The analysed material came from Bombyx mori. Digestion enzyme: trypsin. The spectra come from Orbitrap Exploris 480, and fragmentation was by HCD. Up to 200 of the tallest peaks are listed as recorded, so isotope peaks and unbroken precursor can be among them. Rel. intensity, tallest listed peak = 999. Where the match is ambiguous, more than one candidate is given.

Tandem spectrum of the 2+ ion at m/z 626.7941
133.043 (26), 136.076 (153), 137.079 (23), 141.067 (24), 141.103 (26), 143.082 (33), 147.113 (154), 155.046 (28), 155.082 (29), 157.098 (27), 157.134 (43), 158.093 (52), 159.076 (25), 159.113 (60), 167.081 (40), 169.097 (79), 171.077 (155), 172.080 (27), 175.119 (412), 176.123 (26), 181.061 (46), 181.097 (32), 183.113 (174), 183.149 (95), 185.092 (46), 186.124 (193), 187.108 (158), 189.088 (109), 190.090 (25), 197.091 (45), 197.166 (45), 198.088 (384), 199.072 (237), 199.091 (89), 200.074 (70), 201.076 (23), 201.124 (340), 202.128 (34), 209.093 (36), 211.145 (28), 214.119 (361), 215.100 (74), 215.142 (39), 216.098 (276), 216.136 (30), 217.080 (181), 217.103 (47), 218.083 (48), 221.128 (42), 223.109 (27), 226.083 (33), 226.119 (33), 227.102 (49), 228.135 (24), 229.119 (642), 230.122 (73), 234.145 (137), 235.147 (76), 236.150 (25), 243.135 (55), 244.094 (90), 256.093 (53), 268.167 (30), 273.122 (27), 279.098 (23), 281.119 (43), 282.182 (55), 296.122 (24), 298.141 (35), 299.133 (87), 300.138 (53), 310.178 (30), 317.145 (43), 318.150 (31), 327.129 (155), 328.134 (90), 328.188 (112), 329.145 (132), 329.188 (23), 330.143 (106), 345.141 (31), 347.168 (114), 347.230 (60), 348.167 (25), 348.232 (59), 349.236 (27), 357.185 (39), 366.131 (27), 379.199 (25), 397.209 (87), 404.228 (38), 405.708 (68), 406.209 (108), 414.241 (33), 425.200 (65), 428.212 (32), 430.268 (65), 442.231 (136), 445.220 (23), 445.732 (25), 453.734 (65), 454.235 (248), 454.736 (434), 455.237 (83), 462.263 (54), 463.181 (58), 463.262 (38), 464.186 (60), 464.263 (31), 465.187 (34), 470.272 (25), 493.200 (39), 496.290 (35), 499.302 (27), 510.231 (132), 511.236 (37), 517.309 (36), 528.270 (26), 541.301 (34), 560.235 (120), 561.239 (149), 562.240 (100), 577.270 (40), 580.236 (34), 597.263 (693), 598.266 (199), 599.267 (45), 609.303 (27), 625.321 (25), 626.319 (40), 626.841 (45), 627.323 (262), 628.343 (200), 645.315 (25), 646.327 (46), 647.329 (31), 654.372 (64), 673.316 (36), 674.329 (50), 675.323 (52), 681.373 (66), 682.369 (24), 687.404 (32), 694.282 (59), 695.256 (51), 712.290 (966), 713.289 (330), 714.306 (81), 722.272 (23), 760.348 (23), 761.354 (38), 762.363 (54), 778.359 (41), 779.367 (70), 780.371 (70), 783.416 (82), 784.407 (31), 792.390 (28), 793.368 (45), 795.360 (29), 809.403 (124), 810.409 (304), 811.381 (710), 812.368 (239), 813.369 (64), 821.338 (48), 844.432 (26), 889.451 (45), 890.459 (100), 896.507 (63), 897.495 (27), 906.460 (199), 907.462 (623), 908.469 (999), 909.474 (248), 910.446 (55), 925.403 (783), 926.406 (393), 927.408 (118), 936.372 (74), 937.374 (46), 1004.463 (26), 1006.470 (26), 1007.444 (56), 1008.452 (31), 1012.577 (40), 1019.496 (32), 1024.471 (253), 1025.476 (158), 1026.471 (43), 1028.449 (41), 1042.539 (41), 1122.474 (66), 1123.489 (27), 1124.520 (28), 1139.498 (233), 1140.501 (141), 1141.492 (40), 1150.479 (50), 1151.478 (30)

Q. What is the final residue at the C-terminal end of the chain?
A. The residue is arginine (R).

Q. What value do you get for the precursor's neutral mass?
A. Applying (m/z − 1.00728) × 2 yields 1251.574 Da.

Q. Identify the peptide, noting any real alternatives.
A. LDVNVDSYGDR, 0.99

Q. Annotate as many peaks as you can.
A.
712.290	y6
925.403	y8
597.263	y5
229.119	b2
175.119	y1
926.406	y8 M+1
201.124	a2
713.289	y6 M+1
1024.471	y9
1139.498	y10
598.266	y5 M+1
1025.476	y9 M+1
136.076	imm Y
1140.501	y10 M+1
442.231	b4
510.231	y4
329.145	int. DVN
927.408	y8 M+2
347.168	y3
328.188	b3
330.143	y3-NH3
299.133	y5++
230.122	b2 M+1
1122.474	y10-NH3
425.200	b4-NH3
694.282	y6-H2O
1007.444	y9-NH3
158.093	y1-NH3
599.267	y5 M+2
1026.471	y9 M+2
493.200	y4-NH3
511.236	y4 M+1
202.128	a2 M+1
541.301	b5
580.236	y5-NH3
428.212	int. DVNV
1008.452	y9-NH3 M+1
310.178	b3-H2O
366.131	int. DSY
273.122	y2-NH3
176.123	y1 M+1
329.188	b3 M+1
137.079	imm Y M+1

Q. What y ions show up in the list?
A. y1, y3, y4, y5, y6, y8, y9 and y10.